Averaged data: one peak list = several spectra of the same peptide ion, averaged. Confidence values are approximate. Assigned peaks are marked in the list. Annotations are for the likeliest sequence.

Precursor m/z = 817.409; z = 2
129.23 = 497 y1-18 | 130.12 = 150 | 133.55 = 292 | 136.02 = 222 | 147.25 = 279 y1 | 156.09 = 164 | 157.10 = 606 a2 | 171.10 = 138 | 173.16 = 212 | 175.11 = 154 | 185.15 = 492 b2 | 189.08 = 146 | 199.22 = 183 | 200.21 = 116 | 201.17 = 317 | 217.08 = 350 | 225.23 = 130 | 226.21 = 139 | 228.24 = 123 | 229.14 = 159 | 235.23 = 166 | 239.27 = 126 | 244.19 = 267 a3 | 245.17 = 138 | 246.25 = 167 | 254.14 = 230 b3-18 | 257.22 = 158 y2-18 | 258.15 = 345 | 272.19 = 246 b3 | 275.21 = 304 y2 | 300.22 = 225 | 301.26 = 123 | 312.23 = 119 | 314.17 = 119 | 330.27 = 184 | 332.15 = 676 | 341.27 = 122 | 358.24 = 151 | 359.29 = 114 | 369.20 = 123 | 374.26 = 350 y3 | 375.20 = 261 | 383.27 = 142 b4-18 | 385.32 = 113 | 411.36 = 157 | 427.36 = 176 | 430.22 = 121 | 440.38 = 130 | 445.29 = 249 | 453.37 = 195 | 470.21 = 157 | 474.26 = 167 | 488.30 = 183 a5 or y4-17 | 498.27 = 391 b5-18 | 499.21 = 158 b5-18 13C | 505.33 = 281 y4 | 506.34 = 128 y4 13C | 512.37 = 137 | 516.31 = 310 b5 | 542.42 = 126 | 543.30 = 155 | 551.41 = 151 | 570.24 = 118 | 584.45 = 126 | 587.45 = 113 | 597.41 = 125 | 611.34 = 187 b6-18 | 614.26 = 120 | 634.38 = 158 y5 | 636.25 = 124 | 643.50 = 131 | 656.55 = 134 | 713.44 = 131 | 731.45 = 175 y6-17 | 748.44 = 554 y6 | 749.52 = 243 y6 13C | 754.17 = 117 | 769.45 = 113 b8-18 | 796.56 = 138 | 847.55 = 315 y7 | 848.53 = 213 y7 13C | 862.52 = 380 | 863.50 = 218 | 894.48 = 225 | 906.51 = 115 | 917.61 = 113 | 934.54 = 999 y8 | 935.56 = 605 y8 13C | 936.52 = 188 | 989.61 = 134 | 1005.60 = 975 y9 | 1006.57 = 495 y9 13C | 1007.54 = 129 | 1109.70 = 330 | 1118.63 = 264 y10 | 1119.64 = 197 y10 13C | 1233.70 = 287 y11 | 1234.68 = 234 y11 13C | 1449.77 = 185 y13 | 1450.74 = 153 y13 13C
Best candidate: ALSEDLASVNEMVQK, very high
Formula: C68H116N18O26S
Intensity explained: 50%
Residues the ladder does not order: A1-L2

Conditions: The sample originates from Zea mays. MS/MS fragmentation: HCD. Fragment tolerance: 0.5 m/z.